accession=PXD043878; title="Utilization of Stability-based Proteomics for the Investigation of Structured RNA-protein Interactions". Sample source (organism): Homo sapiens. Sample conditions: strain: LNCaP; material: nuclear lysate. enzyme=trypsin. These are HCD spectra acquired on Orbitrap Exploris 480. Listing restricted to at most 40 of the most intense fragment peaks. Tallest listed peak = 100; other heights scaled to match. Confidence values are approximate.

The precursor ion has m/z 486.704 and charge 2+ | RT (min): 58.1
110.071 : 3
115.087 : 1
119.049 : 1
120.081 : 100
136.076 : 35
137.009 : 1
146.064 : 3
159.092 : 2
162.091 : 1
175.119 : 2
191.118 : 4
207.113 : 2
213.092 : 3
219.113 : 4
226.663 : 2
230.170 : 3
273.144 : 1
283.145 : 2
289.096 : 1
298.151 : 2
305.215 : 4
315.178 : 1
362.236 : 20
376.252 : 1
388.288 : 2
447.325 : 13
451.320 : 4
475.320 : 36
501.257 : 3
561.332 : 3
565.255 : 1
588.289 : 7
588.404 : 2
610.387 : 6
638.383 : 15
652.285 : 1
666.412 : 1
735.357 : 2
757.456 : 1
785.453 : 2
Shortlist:
#1 (+42.01)-MFSWM(+15.99)GR (strong)
Modified residues: acetylation on the N-terminus and oxidation on M5
Cleavages seen: 3 of 6
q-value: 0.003
Organism: Homo sapiens
Neutral mass: 971.393 Da
Assignments:
m/z 120.081: immonium F
m/z 588.289: y5-CH4SO
m/z 501.257: y4-CH4SO
m/z 146.064: a1
m/z 175.119: y1
m/z 159.092: immonium W
m/z 735.357: y6-CH4SO
m/z 315.178: y3-CH4SO
m/z 565.255: y4
m/z 652.285: y5